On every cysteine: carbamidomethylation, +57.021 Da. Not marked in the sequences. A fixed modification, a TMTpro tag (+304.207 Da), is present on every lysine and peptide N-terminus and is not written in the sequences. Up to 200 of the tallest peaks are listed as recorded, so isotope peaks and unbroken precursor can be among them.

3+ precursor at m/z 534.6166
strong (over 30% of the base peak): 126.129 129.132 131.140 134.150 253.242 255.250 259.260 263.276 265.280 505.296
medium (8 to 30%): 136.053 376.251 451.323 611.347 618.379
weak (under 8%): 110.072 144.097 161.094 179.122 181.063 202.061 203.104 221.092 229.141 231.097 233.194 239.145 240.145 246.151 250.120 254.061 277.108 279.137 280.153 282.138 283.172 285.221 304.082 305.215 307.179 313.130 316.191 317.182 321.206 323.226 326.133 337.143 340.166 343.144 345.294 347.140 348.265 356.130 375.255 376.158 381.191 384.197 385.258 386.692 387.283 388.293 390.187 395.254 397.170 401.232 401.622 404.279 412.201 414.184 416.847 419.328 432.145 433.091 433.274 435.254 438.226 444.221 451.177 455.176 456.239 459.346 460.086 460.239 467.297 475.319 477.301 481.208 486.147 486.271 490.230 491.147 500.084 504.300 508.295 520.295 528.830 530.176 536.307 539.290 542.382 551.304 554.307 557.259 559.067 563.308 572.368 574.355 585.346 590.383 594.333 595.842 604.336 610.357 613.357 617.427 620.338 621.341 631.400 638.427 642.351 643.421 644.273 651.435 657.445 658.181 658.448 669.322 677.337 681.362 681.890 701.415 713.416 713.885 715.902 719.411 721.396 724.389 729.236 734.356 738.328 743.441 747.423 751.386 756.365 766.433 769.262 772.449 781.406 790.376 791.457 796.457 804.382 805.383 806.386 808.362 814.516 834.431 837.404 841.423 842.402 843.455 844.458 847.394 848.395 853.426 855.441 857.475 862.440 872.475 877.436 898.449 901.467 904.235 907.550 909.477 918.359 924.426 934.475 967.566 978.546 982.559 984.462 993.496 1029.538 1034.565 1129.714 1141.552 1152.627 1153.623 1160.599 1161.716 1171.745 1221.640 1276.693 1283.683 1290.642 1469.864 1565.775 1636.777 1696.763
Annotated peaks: 451.323 y1 | 611.347 y2 | 984.462 y5 | 376.251 b1 | 505.296 b2 | 618.379 b3 | 747.423 b4 | 862.440 b5 | 594.333 y2-NH3 | 837.404 y4-H2O | 477.301 a2 | 590.383 a3 | 305.215 tag ion | 126.129 tag reporter | 129.132 tag reporter | 131.140 tag reporter | 134.150 tag reporter
Candidates:
  AELEDECK	0.99
Mods: only the fixed ones; Matched intensity: 37%; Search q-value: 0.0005; Stretches of unproven order: none

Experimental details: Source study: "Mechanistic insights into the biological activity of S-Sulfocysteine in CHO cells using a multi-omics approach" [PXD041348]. The specimen is from Cricetulus griseus. Sample details: run type: fraction series; strain: CHO-K1 GS; material: cells; extract: tryptic peptides, high pH reversed-phase fraction; fraction: fraction 1. Peptides were generated by digestion with trypsin. The instrument used was timsTOF Pro.